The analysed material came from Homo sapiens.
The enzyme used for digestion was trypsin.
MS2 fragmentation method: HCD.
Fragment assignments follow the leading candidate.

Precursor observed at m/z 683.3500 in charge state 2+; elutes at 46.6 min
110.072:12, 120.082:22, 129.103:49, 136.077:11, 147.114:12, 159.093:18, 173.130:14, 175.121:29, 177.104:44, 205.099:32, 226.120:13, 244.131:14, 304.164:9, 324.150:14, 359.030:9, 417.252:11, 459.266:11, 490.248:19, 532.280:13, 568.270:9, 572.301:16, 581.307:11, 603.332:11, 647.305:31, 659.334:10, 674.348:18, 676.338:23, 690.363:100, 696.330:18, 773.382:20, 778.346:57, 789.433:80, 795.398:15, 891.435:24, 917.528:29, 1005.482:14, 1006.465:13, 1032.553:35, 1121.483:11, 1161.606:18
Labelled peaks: 175.121 (y1 +R) | 304.164 (y2 +E) | 490.248 (y3 +W) | 603.332 (y4 +I) | 690.363 (y5 +S) | 789.433 (y6 +V) | 917.528 (y7 +K) | 459.266 (y7 2+) | 1032.553 (y8 +D) | 1161.606 (y9 +E) | 581.307 (y9 2+) | 205.099 (b2 +GF) | 676.338 (b6) | 572.301 (y9-H2O 2+) | 177.104 (a2) | 674.348 (precursor-H2O 2+) | 244.131 (internal-DK) | 120.082 (Imm-F) | 159.093 (Imm-W)
Assignment: GFEDKVSIWER - secure
Calculated monoisotopic mass: 1364.6725 Da
Error: +9.5 ppm
Cleavages seen: 9 of 10
Source protein: Cytoplasmic dynein 2 heavy chain 1 (DYNC2H1, Q8NCM8)
Location: 1320-1330
Observed mass: 1364.685 Da
Order not fixed by the main ion series: G1-F2